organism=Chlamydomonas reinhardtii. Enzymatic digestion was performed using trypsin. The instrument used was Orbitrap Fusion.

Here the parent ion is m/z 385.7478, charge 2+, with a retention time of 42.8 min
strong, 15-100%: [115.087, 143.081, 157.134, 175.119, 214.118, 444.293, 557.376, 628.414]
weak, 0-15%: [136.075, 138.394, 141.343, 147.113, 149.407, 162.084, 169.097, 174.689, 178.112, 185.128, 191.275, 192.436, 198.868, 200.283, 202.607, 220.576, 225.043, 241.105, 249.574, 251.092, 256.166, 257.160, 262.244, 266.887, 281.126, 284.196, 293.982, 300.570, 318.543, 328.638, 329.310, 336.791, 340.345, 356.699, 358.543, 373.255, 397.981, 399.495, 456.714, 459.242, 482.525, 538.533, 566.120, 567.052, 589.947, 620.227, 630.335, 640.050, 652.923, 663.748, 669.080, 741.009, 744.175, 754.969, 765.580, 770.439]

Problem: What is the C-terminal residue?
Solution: Arginine, i.e. R.

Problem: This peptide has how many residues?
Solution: Number of residues: 8.

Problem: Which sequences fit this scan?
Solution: AAAIAVVR (prob. 0.99)

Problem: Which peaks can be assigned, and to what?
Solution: 115.087 (a2); 143.081 (b2); 175.119 (y1); 214.118 (b3); 256.166 (internal AAI); 257.160 (y2-NH3); 284.196 (internal IAV); 373.255 (y3); 444.293 (y4); 557.376 (y5); 628.414 (y6)